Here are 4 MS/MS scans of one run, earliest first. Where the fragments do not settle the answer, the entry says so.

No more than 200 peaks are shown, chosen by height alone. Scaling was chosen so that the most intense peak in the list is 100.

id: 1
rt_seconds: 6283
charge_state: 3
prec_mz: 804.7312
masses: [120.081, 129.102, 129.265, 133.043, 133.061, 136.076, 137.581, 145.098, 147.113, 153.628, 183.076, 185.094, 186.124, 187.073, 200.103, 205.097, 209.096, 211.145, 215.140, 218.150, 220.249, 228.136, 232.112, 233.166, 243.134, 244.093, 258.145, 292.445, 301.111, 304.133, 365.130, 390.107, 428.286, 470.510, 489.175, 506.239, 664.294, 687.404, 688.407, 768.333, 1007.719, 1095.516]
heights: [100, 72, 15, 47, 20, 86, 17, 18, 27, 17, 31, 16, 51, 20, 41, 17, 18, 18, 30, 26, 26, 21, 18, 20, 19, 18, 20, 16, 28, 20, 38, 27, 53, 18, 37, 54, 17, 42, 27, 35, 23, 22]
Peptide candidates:
1) C[Carbamidomethyl]DNVILVN[Deamidated]GYGYADAVSATPLAK [moderate, 80%]
2) C[Carbamidomethyl]DNVILVNGYGYADAVSATPLAK at M+1 [very low, 5%]
A deamidated peptide is hard to tell from a heavier isotope of the unmodified one.
Identified fragments under the best match:
129.102 y1-18
133.043 a1
136.076 imm(Y)
147.113 y1
218.150 y2
258.145 int. AVS
390.107 b3
428.286 y4
489.175 b4
687.404 y7
688.407 y7 isotope

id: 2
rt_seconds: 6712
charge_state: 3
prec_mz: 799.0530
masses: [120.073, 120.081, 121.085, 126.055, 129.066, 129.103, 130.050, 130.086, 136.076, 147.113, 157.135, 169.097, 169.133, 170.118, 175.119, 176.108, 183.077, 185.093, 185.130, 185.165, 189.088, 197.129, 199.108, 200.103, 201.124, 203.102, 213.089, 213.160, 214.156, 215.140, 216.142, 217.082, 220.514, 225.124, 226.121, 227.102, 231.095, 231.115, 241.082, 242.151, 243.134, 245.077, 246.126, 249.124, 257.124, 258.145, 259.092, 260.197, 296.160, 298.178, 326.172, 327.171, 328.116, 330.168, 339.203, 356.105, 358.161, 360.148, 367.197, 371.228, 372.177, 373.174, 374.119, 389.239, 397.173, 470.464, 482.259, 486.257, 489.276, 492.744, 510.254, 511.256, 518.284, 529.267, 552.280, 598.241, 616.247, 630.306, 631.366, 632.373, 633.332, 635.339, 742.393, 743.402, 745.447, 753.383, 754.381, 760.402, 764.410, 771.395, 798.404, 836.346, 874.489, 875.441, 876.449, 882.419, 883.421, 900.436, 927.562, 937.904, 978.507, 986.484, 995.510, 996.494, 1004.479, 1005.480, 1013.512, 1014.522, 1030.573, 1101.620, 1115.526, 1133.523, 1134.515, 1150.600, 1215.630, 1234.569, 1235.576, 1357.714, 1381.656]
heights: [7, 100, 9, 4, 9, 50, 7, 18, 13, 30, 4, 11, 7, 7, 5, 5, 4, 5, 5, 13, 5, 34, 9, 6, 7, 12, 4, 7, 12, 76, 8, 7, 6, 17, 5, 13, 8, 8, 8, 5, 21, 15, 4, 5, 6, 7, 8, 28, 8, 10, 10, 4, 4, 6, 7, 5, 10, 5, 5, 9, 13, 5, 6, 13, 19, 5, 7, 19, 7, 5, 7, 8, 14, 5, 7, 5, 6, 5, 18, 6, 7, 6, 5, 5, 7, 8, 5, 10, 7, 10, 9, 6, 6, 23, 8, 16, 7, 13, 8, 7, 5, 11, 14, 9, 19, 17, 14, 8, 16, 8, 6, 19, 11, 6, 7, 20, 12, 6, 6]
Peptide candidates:
1) EIGDIKDEIFTEEDELEEIK at M+1 [very high, 99%]
Molecular formula: C104H164N22O42; Matched intensity: 62%
Identified fragments:
120.081 imm(F)
121.085 imm(F) isotope
129.103 y1-18
130.086 y1-17
147.113 y1
215.140 a2
216.142 a2 isotope
217.082 int. DE-28
225.124 b2-18
231.115 int. FT-18
241.082 int. EE-18
243.134 b2
245.077 int. DE
249.124 int. FT
259.092 int. EE
260.197 y2
358.161 int. DEI
371.228 y3-18
372.177 int. ELE
373.174 int. KDE
374.119 int. EED
389.239 y3
397.173 b4-18
486.257 int. IKDE
510.254 b5-18
511.256 b5-18 isotope
518.284 y4
631.366 y5
632.373 y5 isotope
742.393 y6-18
743.402 y6-18 isotope
753.383 b7-18
754.381 b7-18 isotope
760.402 y6
771.395 b7
875.441 y7
876.449 y7 isotope
882.419 b8-18
883.421 b8-18 isotope
900.436 b8
986.484 y8-18
995.510 b9-18
996.494 b9-17
1004.479 y8
1005.480 y8 isotope
1013.512 b9
1014.522 b9 isotope
1115.526 y9-18
1133.523 y9
1234.569 y10
1235.576 y10 isotope
1381.656 y11

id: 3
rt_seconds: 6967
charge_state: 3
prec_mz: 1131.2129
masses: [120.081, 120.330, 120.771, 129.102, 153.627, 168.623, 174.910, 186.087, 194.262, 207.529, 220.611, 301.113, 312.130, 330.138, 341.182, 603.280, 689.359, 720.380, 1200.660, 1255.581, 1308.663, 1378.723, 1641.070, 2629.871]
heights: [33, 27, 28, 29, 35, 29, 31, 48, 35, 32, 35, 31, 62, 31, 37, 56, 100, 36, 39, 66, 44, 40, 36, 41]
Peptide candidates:
1) NAGSIFLGDFSPEPLGDYMAGPN[Deamidated]HVLPTSGTAR at M+2 [low, 50%]
2) NAGSIFLGDFSPEPLGDYMAGPNHVLPTSGTAR at M+3 [very low, 10%]
A deamidated peptide is hard to tell from a heavier isotope of the unmodified one.
Identified fragments under the best match:
120.081 imm(F)
186.087 b2
312.130 b4-18
330.138 b4
689.359 y7
1378.723 y14

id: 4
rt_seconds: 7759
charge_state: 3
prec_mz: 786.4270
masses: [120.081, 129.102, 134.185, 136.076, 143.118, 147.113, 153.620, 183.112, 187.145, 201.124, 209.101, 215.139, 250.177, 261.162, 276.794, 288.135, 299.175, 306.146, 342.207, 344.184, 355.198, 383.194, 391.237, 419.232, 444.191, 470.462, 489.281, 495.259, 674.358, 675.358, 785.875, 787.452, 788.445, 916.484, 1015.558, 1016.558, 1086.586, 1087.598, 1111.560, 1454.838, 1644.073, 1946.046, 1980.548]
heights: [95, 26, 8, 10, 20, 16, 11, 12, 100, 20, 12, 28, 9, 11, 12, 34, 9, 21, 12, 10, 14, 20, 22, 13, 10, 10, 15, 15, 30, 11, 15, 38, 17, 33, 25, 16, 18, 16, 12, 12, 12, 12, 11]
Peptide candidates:
1) GTFIIDPDGIIQAVEINAGSIGR at M+1 [high, 90%]
Molecular formula: C104H170N28O34; Matched intensity: 42%
Identified fragments:
120.081 imm(F)
288.135 b3-18
306.146 b3
383.194 int. PDGI
391.237 a4
419.232 b4
489.281 y5
674.358 y7
675.358 y7 isotope
916.484 y9
1015.558 y10
1016.558 y10 isotope
1086.586 y11
1087.598 y11 isotope

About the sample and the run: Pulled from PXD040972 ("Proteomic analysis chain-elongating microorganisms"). Experimental condition: organism: Clostridium kluyveri-dominated enrichment culture; material: cell pellet; medium: mineral medium. For digestion, trypsin was used. Spectra were acquired by HCD fragmentation; the instrument was Q Exactive.